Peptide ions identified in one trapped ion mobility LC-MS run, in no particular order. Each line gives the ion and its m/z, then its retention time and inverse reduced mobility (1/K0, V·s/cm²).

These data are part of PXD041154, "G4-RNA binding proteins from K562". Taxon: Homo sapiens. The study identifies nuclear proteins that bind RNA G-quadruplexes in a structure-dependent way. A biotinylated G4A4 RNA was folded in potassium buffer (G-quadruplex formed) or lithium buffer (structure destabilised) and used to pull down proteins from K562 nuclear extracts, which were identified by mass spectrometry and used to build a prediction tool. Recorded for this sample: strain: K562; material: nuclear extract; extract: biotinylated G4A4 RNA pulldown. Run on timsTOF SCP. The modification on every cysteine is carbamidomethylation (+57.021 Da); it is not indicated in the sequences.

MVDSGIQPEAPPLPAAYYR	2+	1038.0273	30.1	1.158
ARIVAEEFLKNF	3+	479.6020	34.1	0.768
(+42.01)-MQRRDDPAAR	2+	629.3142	9.4	0.903
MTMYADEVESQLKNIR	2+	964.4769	31.6	1.169
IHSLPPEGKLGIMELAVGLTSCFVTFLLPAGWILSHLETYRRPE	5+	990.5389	42.9	1.143
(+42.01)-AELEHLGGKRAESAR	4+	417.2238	16.0	0.757
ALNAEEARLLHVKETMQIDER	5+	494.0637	24.6	0.819
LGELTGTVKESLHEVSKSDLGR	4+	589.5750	24.6	0.866
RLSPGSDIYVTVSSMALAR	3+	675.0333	35.2	0.953
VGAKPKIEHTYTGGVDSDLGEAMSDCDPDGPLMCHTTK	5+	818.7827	23.8	1.019
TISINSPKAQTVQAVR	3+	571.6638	17.0	0.788
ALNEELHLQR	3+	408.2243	18.4	0.743
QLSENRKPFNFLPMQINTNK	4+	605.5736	28.6	0.850
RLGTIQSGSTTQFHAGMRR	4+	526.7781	14.2	0.809
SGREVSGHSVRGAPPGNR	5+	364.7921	6.6	0.717
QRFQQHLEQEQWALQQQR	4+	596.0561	20.5	0.852
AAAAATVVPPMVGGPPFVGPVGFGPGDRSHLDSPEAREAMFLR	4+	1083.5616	36.6	1.007
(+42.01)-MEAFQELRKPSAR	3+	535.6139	27.1	0.770
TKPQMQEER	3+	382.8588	6.4	0.694
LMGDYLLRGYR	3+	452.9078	28.3	0.773
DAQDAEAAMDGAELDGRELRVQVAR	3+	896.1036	27.6	1.061
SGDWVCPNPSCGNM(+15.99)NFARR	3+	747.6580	20.2	0.875
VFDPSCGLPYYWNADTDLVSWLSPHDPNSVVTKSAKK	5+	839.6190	42.2	0.945
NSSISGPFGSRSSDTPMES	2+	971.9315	23.2	1.095
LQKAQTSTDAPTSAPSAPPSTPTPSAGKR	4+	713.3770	13.0	0.946
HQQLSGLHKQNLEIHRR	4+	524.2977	10.2	0.795
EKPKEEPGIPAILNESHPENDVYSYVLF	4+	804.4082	39.0	0.851
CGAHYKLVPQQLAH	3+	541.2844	17.1	0.835
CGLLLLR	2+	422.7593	29.5	0.770
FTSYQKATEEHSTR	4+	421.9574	9.7	0.757
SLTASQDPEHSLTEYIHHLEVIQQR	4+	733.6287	34.5	0.972
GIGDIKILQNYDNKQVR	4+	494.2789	24.8	0.806
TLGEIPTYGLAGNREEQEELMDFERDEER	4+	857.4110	33.6	1.055
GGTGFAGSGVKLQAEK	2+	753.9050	17.1	1.083
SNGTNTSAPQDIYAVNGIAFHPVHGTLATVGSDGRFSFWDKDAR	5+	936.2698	33.0	1.107
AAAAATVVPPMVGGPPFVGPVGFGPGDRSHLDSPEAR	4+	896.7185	33.5	1.064
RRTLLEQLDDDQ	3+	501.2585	25.0	0.700
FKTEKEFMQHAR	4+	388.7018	12.4	0.715
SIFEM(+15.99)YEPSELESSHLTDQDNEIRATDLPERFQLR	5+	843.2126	33.9	1.022
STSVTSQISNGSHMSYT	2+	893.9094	20.2	1.062
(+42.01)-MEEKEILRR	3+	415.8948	18.3	0.709
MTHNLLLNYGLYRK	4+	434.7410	24.8	0.751
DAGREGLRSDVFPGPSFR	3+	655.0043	24.4	0.875